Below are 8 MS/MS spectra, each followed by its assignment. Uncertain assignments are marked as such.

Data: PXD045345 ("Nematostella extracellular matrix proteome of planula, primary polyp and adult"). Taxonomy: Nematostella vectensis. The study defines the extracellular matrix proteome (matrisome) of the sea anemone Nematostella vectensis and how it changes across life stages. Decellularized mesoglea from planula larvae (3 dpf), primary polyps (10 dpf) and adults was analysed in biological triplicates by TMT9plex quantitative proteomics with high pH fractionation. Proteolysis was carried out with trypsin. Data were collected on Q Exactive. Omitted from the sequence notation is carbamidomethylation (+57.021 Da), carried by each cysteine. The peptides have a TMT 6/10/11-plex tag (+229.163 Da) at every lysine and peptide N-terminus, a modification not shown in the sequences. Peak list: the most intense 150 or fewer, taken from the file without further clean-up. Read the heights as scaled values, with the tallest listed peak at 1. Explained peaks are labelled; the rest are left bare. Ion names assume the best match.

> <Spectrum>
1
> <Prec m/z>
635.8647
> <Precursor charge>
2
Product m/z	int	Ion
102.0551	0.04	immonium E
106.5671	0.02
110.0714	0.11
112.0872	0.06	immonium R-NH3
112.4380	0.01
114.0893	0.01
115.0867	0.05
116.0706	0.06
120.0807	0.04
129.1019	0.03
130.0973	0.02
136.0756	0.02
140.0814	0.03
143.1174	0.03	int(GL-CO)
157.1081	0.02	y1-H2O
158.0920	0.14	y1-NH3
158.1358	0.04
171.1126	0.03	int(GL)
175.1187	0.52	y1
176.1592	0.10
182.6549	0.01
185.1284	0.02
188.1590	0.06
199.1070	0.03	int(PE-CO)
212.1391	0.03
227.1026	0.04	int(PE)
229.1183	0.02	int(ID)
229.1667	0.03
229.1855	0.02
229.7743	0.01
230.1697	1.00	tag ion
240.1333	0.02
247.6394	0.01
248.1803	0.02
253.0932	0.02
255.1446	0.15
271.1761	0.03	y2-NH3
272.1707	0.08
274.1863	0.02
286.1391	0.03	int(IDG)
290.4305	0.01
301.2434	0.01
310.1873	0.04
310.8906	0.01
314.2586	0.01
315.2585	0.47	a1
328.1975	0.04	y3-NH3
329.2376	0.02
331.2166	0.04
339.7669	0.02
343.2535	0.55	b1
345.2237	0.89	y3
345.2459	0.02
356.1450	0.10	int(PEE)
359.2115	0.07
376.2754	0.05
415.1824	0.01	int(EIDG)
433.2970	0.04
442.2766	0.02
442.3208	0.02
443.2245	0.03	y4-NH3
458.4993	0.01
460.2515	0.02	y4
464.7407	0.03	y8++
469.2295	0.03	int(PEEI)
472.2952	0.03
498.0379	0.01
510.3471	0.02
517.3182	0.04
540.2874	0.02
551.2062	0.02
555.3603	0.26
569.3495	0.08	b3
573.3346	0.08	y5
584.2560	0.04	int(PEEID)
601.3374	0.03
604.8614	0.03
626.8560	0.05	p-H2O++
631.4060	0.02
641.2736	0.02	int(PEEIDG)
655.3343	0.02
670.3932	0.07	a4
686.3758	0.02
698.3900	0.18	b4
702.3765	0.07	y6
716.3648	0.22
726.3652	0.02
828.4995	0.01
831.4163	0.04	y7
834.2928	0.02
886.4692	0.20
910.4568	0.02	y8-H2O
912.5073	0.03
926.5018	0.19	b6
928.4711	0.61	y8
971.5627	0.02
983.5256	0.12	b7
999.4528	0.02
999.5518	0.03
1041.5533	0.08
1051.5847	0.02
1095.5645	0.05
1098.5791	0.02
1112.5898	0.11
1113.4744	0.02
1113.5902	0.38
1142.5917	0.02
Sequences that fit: {"LPEEIDGLR": "99%"}

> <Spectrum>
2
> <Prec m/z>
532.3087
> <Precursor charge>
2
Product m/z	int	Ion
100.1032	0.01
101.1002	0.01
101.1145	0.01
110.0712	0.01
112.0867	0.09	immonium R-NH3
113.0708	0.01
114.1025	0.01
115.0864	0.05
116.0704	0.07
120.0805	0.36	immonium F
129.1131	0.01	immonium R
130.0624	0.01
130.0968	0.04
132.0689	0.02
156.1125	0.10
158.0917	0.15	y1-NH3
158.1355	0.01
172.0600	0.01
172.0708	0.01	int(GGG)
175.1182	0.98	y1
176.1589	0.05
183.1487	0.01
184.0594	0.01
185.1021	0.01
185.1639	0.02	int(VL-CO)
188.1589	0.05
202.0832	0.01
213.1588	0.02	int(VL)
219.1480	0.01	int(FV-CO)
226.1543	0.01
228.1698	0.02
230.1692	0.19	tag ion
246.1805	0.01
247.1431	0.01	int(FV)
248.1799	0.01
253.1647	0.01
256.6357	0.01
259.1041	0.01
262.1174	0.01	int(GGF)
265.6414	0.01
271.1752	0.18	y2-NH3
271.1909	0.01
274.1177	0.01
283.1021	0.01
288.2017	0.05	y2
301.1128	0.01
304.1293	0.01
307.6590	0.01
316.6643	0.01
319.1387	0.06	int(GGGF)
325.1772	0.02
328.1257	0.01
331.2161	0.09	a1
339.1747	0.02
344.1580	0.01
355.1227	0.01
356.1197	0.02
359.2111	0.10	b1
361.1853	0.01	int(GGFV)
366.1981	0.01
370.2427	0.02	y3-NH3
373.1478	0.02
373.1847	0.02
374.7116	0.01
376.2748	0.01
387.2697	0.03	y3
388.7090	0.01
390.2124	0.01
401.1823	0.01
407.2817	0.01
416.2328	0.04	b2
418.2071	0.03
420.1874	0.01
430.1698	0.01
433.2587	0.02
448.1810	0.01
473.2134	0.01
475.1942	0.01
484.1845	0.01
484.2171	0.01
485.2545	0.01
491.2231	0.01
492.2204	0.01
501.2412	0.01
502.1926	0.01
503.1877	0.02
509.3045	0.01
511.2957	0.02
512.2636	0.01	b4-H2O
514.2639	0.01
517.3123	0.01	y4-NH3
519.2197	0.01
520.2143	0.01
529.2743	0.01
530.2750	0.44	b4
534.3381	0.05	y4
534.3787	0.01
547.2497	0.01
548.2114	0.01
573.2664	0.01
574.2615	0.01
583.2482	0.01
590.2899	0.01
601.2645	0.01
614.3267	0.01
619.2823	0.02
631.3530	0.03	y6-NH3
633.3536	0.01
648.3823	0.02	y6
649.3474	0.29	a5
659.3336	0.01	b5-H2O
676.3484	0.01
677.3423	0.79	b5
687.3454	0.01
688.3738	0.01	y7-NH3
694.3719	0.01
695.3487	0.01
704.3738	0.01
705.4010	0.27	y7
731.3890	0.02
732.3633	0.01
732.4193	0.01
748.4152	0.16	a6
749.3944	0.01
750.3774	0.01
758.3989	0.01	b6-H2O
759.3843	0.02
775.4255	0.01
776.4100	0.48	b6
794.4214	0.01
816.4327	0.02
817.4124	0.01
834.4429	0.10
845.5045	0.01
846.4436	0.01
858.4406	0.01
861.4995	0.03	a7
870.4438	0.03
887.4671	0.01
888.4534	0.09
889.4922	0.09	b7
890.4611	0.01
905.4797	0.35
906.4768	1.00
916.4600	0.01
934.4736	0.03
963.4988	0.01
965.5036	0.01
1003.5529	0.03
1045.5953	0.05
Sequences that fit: {"EGGGFVLR": "45%"}

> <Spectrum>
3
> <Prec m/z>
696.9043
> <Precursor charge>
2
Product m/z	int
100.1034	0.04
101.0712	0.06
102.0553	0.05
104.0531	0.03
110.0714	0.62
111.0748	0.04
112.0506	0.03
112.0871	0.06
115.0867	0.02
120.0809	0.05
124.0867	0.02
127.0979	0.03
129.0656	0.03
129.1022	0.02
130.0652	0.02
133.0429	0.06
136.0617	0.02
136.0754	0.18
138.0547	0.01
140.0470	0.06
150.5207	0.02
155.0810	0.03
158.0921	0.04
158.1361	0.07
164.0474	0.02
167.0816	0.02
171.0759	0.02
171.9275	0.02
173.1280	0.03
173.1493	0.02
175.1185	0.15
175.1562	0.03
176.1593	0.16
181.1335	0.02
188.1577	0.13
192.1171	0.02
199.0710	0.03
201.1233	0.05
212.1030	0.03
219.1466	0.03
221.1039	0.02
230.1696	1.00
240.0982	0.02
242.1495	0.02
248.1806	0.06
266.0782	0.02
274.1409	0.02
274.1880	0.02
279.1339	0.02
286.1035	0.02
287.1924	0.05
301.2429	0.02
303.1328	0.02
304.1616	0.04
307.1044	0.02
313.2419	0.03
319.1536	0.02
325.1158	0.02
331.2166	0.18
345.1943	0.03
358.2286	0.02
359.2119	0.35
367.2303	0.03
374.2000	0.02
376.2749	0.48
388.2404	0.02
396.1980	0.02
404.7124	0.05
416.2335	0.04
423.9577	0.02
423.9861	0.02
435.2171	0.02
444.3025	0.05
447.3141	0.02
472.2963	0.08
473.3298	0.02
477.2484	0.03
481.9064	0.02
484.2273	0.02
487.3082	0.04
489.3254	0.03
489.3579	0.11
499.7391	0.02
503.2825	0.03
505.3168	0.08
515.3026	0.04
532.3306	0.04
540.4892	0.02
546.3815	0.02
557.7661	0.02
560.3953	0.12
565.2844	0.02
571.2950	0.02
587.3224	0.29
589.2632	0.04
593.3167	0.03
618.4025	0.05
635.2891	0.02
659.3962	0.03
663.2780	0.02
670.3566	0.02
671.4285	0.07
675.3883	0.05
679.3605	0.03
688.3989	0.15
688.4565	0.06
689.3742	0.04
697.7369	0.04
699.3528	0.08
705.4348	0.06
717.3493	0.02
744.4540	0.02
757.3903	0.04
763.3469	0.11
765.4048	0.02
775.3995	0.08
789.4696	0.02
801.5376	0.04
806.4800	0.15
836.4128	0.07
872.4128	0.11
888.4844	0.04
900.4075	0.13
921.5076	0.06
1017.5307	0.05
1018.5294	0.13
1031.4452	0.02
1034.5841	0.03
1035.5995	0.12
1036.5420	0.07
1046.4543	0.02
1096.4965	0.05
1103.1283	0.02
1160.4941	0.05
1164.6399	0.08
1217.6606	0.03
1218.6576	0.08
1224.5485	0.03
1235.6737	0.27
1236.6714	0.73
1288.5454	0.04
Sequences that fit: unassigned

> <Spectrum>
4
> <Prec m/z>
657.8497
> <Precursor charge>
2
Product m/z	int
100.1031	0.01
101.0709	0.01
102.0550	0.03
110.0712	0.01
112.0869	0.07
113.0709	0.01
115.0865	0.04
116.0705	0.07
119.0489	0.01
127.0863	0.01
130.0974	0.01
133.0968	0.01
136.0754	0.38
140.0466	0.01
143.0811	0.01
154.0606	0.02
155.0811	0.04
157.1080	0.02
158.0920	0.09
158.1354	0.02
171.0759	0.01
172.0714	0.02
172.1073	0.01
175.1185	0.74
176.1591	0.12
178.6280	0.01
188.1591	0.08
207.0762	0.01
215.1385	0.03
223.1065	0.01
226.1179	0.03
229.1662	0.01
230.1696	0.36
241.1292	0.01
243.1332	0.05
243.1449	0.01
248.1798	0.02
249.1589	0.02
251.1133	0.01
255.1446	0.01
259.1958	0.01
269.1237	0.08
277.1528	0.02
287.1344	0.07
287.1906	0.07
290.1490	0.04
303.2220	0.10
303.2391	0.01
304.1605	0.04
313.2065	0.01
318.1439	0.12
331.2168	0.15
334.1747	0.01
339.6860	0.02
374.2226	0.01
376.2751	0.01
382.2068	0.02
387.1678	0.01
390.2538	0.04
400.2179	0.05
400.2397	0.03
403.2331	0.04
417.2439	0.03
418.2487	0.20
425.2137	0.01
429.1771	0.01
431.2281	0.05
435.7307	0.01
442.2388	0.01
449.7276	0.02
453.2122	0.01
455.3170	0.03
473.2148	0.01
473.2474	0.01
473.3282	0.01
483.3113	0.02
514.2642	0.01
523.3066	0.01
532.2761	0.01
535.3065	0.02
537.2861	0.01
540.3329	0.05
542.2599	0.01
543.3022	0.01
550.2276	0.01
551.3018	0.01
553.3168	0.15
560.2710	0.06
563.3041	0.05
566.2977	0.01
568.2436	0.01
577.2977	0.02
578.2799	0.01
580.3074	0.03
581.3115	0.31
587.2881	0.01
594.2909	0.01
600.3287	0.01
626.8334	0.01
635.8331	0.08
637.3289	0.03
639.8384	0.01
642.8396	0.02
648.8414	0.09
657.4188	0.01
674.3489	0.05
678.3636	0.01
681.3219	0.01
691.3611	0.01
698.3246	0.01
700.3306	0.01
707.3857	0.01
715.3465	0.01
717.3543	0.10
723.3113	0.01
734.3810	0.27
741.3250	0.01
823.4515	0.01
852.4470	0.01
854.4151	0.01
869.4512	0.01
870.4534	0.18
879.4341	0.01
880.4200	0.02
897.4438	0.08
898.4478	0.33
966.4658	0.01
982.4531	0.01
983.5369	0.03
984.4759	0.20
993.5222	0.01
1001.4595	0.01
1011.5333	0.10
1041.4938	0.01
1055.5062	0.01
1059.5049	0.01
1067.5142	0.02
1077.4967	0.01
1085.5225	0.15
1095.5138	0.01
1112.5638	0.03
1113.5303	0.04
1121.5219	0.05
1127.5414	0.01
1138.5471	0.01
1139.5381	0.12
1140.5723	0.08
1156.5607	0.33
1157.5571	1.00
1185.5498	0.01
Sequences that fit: no reliable match

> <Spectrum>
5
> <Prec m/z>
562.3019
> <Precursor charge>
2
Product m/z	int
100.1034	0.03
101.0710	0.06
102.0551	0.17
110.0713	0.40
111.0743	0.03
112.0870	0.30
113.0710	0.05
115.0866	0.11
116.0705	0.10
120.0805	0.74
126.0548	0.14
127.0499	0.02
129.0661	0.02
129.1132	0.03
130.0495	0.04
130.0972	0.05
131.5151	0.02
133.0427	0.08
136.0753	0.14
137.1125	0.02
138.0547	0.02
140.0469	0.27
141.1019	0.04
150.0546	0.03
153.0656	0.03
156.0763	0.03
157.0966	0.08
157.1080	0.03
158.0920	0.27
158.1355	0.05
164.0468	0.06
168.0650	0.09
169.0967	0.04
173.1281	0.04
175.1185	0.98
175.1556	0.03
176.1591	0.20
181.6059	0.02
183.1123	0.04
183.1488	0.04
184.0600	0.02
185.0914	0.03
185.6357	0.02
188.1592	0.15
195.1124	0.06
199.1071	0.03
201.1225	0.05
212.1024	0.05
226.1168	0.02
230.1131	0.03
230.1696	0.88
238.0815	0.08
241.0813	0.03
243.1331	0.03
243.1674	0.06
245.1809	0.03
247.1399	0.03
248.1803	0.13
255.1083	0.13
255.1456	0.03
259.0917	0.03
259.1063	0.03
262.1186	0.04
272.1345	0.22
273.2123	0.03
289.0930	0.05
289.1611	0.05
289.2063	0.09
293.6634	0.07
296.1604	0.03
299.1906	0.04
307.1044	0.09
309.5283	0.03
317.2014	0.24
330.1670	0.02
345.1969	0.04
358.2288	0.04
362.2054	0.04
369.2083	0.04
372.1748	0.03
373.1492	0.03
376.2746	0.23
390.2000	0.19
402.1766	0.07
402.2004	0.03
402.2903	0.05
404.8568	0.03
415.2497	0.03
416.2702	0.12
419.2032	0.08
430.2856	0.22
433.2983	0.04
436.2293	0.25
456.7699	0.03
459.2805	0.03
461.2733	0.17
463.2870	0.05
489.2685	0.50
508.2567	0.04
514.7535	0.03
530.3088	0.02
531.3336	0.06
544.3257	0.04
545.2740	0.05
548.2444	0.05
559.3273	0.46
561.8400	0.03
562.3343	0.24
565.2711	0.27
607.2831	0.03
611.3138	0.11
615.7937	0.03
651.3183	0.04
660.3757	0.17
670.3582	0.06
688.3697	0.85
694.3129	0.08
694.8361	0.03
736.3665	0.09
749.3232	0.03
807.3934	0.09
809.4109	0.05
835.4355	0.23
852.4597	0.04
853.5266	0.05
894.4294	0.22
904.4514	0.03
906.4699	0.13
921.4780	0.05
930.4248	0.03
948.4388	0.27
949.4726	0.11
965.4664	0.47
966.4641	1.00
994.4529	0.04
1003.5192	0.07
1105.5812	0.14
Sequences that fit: not identified

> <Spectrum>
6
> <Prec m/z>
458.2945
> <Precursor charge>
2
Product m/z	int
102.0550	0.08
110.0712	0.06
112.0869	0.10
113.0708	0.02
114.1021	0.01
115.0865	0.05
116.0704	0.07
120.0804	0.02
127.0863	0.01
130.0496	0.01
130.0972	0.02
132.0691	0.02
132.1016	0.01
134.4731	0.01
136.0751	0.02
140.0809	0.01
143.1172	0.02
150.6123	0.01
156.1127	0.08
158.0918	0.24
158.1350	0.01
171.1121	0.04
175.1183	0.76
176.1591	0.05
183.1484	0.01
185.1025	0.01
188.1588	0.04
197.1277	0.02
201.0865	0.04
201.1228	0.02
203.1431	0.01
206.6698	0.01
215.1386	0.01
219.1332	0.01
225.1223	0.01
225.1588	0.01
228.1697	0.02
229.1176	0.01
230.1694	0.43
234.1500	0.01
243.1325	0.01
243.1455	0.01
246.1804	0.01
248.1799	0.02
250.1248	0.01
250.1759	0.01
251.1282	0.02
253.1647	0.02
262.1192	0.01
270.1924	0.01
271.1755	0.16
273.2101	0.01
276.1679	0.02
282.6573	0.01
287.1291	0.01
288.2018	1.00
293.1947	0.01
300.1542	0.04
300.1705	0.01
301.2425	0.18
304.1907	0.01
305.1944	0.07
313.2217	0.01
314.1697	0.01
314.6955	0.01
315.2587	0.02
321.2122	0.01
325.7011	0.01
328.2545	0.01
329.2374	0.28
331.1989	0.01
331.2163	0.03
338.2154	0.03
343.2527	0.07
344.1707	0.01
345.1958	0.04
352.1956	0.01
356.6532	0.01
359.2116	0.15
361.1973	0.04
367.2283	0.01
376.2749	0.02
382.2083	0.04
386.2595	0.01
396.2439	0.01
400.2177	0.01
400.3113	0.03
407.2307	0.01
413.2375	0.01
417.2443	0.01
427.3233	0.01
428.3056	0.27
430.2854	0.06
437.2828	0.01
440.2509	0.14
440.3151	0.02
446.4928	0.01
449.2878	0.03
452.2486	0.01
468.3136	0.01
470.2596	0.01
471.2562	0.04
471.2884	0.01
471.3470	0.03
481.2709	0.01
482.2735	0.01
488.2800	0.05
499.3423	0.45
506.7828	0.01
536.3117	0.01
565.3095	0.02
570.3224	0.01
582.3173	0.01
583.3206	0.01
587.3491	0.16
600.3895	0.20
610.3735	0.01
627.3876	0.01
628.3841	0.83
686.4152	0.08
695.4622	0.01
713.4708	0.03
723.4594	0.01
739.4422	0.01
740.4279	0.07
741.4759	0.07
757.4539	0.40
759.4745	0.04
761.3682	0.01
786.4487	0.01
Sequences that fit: no confident match

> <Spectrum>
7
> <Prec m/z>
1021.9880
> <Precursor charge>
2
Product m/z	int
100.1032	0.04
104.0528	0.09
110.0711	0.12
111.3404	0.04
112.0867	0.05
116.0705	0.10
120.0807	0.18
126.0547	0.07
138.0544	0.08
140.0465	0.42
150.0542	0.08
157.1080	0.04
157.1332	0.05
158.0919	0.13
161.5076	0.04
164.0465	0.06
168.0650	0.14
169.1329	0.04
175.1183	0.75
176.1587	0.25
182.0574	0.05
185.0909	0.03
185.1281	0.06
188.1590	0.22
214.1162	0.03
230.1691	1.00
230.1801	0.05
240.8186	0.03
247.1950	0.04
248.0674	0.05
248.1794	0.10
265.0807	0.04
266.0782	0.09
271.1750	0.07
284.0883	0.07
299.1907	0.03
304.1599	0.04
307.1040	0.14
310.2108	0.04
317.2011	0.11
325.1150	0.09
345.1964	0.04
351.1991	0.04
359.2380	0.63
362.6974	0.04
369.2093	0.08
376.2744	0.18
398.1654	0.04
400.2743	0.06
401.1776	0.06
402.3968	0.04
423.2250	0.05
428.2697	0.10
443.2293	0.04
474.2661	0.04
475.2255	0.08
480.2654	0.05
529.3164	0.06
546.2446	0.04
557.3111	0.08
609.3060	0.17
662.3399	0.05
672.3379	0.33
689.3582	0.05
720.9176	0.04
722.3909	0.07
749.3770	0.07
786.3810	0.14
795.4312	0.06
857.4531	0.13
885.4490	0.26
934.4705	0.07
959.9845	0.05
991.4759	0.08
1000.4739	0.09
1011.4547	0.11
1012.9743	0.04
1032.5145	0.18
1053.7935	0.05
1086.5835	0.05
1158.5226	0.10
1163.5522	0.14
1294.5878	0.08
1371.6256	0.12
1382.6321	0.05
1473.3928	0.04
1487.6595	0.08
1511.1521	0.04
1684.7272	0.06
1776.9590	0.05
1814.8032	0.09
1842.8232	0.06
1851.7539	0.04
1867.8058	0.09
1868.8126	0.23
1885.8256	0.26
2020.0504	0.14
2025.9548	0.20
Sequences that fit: unidentified

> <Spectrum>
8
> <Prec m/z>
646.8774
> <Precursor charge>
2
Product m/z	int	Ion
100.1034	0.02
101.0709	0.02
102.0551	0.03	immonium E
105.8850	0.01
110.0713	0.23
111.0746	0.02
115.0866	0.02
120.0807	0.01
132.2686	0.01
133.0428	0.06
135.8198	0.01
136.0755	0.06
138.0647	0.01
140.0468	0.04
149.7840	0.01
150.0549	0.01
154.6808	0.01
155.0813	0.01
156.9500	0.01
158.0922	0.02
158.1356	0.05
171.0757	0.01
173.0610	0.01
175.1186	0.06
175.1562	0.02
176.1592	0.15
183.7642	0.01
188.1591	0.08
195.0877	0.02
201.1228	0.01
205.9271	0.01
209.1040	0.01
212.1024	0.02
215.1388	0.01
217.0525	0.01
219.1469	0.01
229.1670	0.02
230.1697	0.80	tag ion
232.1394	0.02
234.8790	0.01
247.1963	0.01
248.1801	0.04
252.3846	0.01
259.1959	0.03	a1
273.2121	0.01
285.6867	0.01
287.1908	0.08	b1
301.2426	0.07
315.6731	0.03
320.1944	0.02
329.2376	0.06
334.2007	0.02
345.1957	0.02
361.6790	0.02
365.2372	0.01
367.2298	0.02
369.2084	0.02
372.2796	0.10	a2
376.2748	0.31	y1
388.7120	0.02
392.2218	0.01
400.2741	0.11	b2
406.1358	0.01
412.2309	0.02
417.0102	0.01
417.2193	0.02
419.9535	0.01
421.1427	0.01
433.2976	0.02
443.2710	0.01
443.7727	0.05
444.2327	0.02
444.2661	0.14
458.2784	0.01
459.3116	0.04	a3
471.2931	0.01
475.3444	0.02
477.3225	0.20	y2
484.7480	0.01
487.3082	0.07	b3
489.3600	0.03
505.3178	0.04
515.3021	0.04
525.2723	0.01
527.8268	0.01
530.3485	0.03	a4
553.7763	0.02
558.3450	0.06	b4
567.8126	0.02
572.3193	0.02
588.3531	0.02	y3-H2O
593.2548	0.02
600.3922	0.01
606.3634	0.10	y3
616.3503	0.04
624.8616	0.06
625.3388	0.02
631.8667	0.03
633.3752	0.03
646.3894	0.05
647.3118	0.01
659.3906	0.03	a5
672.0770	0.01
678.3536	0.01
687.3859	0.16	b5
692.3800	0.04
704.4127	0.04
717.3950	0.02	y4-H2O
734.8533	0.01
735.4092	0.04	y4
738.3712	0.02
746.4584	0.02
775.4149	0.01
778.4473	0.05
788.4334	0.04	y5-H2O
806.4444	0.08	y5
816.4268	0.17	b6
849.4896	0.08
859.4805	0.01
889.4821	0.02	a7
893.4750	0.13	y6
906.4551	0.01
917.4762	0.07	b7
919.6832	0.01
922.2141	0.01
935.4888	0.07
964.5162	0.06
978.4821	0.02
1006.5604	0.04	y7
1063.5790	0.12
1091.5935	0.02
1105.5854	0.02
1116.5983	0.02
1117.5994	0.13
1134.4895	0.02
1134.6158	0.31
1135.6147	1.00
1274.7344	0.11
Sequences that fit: {"GLSAEETK": "98%"}